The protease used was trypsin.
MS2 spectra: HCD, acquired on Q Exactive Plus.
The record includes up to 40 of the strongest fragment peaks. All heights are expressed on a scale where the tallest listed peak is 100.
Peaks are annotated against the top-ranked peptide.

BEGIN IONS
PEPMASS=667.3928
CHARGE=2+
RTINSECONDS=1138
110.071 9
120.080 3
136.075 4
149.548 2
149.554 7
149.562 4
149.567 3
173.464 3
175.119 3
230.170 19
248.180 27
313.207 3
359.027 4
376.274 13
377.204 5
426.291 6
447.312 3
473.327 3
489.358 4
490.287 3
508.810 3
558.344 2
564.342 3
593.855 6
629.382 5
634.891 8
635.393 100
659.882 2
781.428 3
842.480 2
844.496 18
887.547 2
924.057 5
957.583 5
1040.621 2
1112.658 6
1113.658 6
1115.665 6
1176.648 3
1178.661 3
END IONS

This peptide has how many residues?
It contains 7 residues.

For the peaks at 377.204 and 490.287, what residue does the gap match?
The interval measures 113.083 and matches leucine or isoleucine (L/I), residue mass 113.084.

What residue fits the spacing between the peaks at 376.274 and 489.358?
Taking the difference yields 113.084, in agreement with leucine or isoleucine (L/I), residue mass 113.084.

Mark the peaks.
376.274 -> y1+, 489.358 -> y2+, 844.496 -> y5+, 957.583 -> y6+, 377.204 -> b1+, 490.287 -> b2+, 426.291 -> b2-CH4SO+, 781.428 -> b5-CH4SO+, 635.393 -> p-CH4SO++, 230.170 -> whole tag

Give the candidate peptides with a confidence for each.
1. (+229.16)-M(+15.99)LPEEIK(+229.16) (98%)

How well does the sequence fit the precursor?
The theoretical value, m/z 667.3937, yields a relative error of -1.4 ppm.

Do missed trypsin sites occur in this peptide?
It has none.